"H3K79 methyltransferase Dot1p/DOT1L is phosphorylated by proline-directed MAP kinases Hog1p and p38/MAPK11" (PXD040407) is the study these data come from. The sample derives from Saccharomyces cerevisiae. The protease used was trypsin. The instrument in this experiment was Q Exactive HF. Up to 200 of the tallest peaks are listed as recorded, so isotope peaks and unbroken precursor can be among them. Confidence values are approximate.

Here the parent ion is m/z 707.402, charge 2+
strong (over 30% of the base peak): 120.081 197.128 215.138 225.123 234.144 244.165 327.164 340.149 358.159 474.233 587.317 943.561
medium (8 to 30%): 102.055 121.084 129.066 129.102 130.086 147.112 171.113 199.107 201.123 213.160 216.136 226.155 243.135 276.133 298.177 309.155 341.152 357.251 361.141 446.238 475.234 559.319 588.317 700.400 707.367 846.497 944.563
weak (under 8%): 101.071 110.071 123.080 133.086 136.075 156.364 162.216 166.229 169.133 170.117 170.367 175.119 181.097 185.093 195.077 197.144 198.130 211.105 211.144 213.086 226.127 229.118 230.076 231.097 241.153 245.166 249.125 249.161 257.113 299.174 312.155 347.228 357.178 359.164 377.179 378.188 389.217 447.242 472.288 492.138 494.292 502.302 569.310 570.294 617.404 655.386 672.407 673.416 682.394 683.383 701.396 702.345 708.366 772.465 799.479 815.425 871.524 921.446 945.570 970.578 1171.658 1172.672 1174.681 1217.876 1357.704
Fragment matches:
imm. Q	101.071
a1	102.055
imm. F	120.081
imm. F iso1	121.084
y1-H2O	129.102
y1-NH3	130.086
y1	147.112
int. PT-CO	171.113
int. PT-H2O	181.097
int. PT	199.107
int. ID-CO	201.123
int. LP	211.144
a2	215.138
b2-H2O	225.123
b2-H2O iso1	226.127
y2-H2O	226.155
int. ID	229.118
b2	243.135
y2	244.165
y2 iso1	245.166
int. QF	276.133
int. PTQ-H2O	309.155
int. PTQ	327.164
b3-H2O	340.149
b3-H2O iso1	341.152
y3	357.251
b3	358.159
b3 iso1	359.164
int. TQF	377.179
int. QFI	389.217
y8²⁺	472.288
int. PTQF	474.233
int. PTQF iso1	475.234
int. QFIL	502.302
int. PTQFI	587.317
int. PTQFI iso1	588.317
y5	617.404
int. PTQFIL	700.400
y7	846.497
y8	943.561
y8 iso1	944.563
y8 iso2	945.570
y10	1171.658
Best candidate: EIDLPTQFILPK
Probability correct: 99%
PTMs: none; Elemental formula: C67H108N14O19; Explained intensity: 71%; Cleavages seen: 8 of 11; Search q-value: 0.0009; Observed mass: 1412.789 Da; Order not shown by the fragments: E1-I2, T6-Q7, F8-I9